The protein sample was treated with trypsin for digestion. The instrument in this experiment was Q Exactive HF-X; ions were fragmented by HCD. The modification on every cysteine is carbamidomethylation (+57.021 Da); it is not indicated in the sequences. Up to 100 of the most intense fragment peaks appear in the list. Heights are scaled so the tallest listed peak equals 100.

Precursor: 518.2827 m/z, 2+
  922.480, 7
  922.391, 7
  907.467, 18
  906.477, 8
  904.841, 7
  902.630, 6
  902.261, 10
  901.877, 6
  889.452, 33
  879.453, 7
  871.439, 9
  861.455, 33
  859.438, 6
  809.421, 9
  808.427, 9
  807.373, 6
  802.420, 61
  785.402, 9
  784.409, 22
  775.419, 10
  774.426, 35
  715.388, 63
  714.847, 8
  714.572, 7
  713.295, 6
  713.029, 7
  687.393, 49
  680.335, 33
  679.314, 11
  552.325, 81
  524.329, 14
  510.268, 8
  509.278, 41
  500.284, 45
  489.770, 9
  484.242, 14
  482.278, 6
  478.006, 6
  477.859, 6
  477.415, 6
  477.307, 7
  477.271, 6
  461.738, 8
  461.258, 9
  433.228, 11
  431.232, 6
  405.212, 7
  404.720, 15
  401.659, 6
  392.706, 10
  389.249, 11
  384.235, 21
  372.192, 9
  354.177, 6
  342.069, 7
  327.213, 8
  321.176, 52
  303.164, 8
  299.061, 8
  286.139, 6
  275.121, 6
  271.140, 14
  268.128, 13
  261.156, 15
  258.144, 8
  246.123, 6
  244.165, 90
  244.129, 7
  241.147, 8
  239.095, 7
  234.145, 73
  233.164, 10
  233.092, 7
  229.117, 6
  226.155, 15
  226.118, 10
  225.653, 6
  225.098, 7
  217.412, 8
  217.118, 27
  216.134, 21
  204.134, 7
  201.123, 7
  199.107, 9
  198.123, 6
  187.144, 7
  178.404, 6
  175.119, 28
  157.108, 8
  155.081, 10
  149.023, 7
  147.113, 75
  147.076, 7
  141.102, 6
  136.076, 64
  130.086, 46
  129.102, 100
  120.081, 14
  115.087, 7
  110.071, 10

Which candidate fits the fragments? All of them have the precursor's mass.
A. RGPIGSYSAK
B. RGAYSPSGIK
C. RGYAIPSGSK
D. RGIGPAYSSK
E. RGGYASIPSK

D
Compare the matched b and y ions: 4 for A, 3 for B, 5 for C, 12 for D and 5 for E.

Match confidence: 99%
Peaks accounted for: {"129.102": "y1-H2O", "130.086": "y1-NH3", "136.076": "immonium Y", "147.113": "y1", "155.081": "int(GP)", "216.134": "y2-H2O", "217.118": "y2-NH3", "226.118": "int(GPA)", "234.145": "y2", "241.147": "b5++", "303.164": "y3-H2O", "321.176": "y3", "327.213": "b3", "384.235": "b4", "392.706": "b8-H2O++", "484.242": "y4", "509.278": "prec-H2O++", "524.329": "a6", "552.325": "b6", "687.393": "a7", "715.388": "b7", "774.426": "a8", "784.409": "b8-H2O", "802.420": "b8", "861.455": "a9", "871.439": "b9-H2O", "879.453": "y9", "889.452": "b9"}